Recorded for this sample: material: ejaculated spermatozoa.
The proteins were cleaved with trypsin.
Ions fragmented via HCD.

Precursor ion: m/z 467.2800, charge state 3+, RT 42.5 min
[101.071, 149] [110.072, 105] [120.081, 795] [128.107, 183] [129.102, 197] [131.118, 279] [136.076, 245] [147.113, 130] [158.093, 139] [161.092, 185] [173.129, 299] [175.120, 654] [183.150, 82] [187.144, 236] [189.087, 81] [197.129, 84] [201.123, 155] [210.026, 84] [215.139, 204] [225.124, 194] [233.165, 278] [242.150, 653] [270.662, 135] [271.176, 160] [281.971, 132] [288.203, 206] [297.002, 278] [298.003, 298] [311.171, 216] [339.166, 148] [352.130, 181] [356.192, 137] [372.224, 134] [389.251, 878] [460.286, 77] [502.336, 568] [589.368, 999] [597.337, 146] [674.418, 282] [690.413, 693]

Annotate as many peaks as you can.
175.120 y1+ +R
288.203 y2+ +L
389.251 y3+ +T
502.336 y4+ +I
589.368 y5+ +S
690.413 y6+ +T
242.150 b2+ +IQ
597.337 b6+
158.093 y1-NH3+
271.176 y2-NH3+
372.224 y3-NH3+
225.124 b2-NH3+
161.092 internal-TS-CO
173.129 internal-SI-CO
187.144 internal-IT-CO
189.087 internal-TS
197.129 internal-IT-H2O
201.123 internal-SI
215.139 internal-IT
356.192 internal-LQGG
101.071 immonium Q

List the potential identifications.
* IQLQGGITSITLR [very strong]

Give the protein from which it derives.
Cilia- and flagella-associated protein 52 (CFAP52, Q8N1V2), residues 287 to 299.

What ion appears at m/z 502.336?
m/z: 502.336 | Ion: y4+ | Description: the last 4 residues (ITLR), charge 1+

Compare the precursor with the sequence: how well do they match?
Error in ppm: -0.9 (calculated m/z 467.2804).